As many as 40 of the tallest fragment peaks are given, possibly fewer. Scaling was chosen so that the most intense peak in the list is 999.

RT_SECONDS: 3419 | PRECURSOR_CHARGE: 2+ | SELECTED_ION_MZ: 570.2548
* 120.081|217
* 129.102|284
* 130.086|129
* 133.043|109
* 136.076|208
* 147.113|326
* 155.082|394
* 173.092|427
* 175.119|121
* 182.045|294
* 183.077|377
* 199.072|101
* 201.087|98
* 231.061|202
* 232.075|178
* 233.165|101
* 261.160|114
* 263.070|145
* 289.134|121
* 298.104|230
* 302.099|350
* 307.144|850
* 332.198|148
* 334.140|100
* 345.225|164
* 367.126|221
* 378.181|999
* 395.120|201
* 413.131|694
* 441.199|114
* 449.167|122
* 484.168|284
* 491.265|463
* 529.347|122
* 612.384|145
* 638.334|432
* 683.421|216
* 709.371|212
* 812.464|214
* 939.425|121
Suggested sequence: EADDAFIAC(cam)K (very strong)
PTMs: carbamidomethylation on C9
Elemental formula: C48H74N12O18S
Calculated monoisotopic mass: 1138.4965 Da
Precursor error: -1.3 ppm
Cleavages seen: 7 of 9
Taxon: Fusobacterium nucleatum
Precursor neutral mass: 1138.495 Da
Residues whose order the peaks leave open: E1-A2
Annotation:
378.181: y_3
307.144: y_2
413.131: b_4-H2O
491.265: y_4
638.334: y_5
173.092: a_2
183.077: b_2-H2O
302.099: ADD internal
147.113: y_1
484.168: b_5-H2O
129.102: y_1-H2O
298.104: b_3-H2O
120.081: F immonium
709.371: y_6
231.061: DD internal
232.075: AC(cam) internal
332.198: AFI internal
130.086: y_1-NH3
449.167: DDAF internal
289.134: y_2-H2O
939.425: y_8
261.160: FI internal
133.043: C(cam) immonium
233.165: FI-CO internal
334.140: DAF internal
201.087: b_2

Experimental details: This sample is of Fusobacterium nucleatum subsp. nucleatum ATCC 23726 origin. Conditions of this sample: strain: ATCC 23726; material: cells; genome: NZ_CP028109.1. The peptides come from proteins digested with trypsin. How were the spectra acquired? On Orbitrap Fusion, using HCD.